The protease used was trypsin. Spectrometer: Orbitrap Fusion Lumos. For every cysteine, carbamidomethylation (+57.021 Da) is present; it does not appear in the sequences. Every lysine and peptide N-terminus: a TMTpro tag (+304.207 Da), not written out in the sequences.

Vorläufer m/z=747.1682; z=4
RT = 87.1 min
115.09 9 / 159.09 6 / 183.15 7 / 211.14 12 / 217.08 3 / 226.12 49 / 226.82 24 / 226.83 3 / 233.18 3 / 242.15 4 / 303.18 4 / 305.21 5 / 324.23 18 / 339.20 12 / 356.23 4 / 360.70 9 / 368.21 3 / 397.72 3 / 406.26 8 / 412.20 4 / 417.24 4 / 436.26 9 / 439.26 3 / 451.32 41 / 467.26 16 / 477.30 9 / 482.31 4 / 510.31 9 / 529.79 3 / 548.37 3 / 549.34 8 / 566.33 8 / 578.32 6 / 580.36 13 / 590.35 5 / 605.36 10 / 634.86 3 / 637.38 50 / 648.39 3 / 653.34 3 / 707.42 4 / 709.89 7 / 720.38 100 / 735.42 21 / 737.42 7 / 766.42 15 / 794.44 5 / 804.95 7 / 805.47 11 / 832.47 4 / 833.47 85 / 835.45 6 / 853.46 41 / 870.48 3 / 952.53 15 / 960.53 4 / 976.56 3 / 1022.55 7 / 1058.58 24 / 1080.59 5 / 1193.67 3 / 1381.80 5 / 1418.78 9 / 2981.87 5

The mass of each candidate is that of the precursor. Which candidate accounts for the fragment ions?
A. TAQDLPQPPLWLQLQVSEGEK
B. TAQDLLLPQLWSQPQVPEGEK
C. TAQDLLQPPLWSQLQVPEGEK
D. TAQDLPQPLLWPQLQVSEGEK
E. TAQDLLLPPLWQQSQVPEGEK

D fits best. Matching b and y ions: 14 for A, 9 for B, 12 for C, 17 for D and 10 for E.

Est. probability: 99%
What each peak is: 451.32 [y1]; 580.36 [y2]; 637.38 [y3]; 766.42 [y4]; 853.46 [y5]; 952.53 [y6]; 1080.59 [y7]; 1193.67 [y8]; 1418.78 [y10]; 709.89 [y10 2+]; 406.26 [b1]; 477.30 [b2]; 605.36 [b3]; 720.38 [b4]; 833.47 [b5]; 1058.58 [b7]; 1381.80 [b10]; 835.45 [y5-H2O]; 805.47 [a5]; 183.15 [int(LP-CO)]; 211.14 [int(LP)]; 217.08 [int(SE)]; 226.12 [int(PQ)]; 242.15 [int(QL)]; 324.23 [int(PLL)]; 339.20 [int(LPQ)]; 412.20 [int(WPQ)]; 436.26 [int(LPQP)]; 467.26 [int(PQLQ)]; 510.31 [int(PLLW)]; 549.34 [int(PQPLL)]; 566.33 [int(PQLQV)]; 735.42 [int(PQPLLW)]; 159.09 [immonium W]; 305.21 [tag ion]